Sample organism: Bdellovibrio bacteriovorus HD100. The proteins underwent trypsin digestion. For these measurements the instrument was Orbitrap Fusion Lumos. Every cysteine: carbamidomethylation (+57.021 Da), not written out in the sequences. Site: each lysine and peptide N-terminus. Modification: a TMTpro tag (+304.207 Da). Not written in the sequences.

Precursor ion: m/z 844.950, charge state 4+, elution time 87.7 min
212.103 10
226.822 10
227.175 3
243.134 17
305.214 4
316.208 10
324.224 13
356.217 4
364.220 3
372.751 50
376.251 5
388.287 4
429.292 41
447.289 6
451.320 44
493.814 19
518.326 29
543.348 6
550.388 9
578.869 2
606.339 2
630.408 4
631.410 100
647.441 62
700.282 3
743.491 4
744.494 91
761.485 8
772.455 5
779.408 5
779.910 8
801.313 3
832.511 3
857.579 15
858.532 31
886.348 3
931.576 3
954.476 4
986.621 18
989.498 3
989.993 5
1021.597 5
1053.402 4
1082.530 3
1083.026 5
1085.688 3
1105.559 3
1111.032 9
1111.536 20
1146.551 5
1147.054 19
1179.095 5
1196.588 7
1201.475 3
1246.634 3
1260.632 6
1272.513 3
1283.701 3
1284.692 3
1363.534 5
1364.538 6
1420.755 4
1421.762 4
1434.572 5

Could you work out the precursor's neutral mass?
With 1.00728 as the proton mass, (m/z − 1.00728) × 4 = 3375.771 Da.

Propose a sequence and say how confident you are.
1. AAALILEVAGGEAYADHHDFYPNPVK (prob. 0.99)

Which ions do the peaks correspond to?
451.320 is y1 | 550.388 is y2 | 647.441 is y3 | 324.224 is y3++ | 761.485 is y4 | 858.532 is y5 | 1021.597 is y6 | 1283.701 is y8 | 1420.755 is y9 | 779.408 is y10++ | 989.498 is y14++ | 1082.530 is y16++ | 1111.032 is y17++ | 1146.551 is y18++ | 376.251 is b1 | 447.289 is b2 | 518.326 is b3 | 631.410 is b4 | 744.494 is b5 | 857.579 is b6 | 986.621 is b7 | 1085.688 is b8 | 630.408 is y3-NH3 | 212.103 is PN internal | 227.175 is LI internal | 243.134 is LE internal | 356.217 is ILE internal | 305.214 is tag ion | 779.910 is y10++ iso1 | 989.993 is y14++ iso1 | 1083.026 is y16++ iso1 | 1111.536 is y17++ iso1 | 1421.762 is y9 iso1